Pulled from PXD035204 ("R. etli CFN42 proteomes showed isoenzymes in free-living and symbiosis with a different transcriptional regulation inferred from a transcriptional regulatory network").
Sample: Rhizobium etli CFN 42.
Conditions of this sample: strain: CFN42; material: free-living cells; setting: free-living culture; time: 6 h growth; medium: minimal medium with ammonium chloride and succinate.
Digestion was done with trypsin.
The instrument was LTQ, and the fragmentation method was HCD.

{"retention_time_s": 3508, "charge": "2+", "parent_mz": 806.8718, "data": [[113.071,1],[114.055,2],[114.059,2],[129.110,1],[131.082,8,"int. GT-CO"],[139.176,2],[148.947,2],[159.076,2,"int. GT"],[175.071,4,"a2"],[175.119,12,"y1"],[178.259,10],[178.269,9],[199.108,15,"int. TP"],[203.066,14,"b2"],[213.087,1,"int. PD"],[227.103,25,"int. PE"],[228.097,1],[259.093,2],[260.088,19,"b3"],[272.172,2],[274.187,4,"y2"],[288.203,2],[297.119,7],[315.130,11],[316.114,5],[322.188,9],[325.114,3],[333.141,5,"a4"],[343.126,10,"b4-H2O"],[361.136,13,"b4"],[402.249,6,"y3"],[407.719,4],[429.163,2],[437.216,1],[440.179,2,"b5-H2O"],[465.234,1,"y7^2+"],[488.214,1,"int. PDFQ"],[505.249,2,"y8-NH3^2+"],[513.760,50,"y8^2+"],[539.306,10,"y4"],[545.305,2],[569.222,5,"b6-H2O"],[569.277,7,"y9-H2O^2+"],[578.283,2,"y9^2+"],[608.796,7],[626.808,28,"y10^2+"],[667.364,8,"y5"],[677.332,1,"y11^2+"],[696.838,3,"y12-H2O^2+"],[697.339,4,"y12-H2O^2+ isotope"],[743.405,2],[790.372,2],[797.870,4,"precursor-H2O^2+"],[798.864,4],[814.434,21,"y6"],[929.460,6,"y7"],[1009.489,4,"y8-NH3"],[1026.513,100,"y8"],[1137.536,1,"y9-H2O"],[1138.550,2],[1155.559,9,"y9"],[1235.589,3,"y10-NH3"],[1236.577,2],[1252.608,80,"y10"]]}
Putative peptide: SDGTPEPDFQHQVR
Confidence: near certain, 99%
Precursor error: +0.8 ppm | Matched intensity: 84% | Cleavages seen: 12 of 13 | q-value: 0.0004 | Species: Rhizobium etli | Residues the ladder does not order: S1-D2